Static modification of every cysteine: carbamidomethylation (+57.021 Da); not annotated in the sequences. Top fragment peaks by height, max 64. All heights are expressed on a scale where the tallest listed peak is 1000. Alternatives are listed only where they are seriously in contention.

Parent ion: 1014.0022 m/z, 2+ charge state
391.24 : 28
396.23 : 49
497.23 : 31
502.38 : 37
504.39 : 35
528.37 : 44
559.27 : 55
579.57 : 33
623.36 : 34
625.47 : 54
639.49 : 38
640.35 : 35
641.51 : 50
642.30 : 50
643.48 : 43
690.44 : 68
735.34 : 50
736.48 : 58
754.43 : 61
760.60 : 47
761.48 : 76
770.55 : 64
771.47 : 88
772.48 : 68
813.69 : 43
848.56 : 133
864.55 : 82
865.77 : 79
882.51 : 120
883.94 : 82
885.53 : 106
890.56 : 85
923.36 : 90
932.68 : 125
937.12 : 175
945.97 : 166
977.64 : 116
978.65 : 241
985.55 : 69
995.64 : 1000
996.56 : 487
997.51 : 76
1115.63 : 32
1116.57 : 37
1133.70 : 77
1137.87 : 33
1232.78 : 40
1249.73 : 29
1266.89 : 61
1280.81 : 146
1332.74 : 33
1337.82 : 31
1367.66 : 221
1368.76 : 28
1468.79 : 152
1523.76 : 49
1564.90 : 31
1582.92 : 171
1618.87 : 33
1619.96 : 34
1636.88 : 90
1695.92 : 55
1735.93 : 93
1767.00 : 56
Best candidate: YPALNTSFNEEAGEIVHK[+8.0142]
Probability: 99%
Calculated monoisotopic mass: 2025.9887 Da
Bond coverage: 15 of 17
Neutral mass: 2025.990 Da
Peak assignments:
  1367.66 y12
  937.12 b17(2+)
  1582.92 y14
  1468.79 y13
  1280.81 y11
  848.56 y15(2+)
  932.68 y17(2+)
  1735.93 b16
  1636.88 b15
  890.56 y8
  883.94 y16(2+)
  1133.70 y10
  761.48 y7
  690.44 y6
  1767.00 y16
  1695.92 y15
  559.27 b5
  1523.76 b14
  1116.57 y10-NH3
  504.39 y4
  1618.87 b15-H2O
  1115.63 y10-H2O
  1337.82 b12
  1564.90 y14-H2O
  1249.73 b11-NH3
  391.24 y3
  1368.76 y12 M+1

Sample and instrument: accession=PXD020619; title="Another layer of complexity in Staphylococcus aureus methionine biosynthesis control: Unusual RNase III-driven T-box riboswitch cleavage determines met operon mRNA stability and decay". The biological source of the sample is Staphylococcus aureus subsp. aureus str. Newman. The sample: strain: Newman; material: cells; medium: chemically defined medium without methionine; treatment: methionine addition after methionine deprivation; dose: 10 mM methionine. enzyme=trypsin. Fragments were measured at unit resolution, so match them within 0.5 m/z.